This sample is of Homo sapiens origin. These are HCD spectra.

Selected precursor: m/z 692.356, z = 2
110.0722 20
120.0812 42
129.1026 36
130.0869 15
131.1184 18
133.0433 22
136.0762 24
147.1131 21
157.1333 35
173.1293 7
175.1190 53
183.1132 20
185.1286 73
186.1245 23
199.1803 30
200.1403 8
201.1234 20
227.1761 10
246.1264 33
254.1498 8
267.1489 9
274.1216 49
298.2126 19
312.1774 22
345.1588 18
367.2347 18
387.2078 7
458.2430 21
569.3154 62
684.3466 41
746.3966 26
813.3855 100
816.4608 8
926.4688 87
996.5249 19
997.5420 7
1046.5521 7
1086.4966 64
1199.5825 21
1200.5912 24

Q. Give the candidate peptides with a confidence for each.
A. IALC(+57.02)IEDGSIHR, probability 99%

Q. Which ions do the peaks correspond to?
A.
- imm H, 110.0722
- imm C(cam), 133.0433
- a2, 157.1333
- int. SI-28, 173.1293
- y1, 175.1190
- int. SI-18, 183.1132
- b2, 185.1286
- int. SI, 201.1234
- int. LC(+57.02)-28, 246.1264
- int. LC(+57.02), 274.1216
- b3, 298.2126
- y2, 312.1774
- int. ALC(+57.02), 345.1588
- int. LC(+57.02)I, 387.2078
- b4, 458.2430
- y5, 569.3154
- y6, 684.3466
- y7, 813.3855
- y8, 926.4688
- y9, 1086.4966
- y10, 1199.5825
- y10 iso1, 1200.5912

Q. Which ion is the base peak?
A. It is y7 at m/z 813.3855: the last 7 residues (EDGSIHR), charge 1+.

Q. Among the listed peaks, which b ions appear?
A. b2, b3 and b4.

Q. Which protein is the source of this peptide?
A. Succinate dehydrogenase [ubiquinone] flavoprotein subunit, mitochondrial (SDHA, P31040), residues 235 to 246.